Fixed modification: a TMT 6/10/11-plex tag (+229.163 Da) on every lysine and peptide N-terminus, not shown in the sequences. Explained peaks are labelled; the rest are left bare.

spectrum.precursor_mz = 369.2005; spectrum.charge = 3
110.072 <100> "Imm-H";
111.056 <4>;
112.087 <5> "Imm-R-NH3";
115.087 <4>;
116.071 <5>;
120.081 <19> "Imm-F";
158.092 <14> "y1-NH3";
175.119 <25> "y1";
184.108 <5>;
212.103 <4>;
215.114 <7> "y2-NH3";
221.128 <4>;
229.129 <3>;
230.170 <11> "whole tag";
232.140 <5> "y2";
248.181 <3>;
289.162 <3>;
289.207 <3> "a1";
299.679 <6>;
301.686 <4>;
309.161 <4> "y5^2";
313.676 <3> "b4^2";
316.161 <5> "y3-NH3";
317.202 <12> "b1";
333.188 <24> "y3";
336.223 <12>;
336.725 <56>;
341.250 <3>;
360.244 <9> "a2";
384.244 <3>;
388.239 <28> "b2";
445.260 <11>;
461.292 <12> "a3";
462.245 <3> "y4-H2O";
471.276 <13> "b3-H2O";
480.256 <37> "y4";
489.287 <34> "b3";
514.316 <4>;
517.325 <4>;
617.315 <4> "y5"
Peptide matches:
1) SATHFTGR [0.99]
Modified residues: only the fixed ones
Calculated mass: 1104.5879 Da
Bond coverage: 7 of 7
From protein: NAD(P)H-hydrate epimerase (NAXE, A0A3Q2LNW9)
Protein positions: 226-233
Species: Equus caballus
Neutral mass: 1104.580 Da

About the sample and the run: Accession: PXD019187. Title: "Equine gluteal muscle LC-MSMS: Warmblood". Origin (species): Equus caballus. Sample details: strain: Warmblood; material: gluteus medius muscle; mixed groups: myofibrillar myopathy and control horses in one TMT10 set; extract: RIPA buffer protein extract, tryptic peptides. enzyme=trypsin. Mass spectrometer: Q Exactive HF.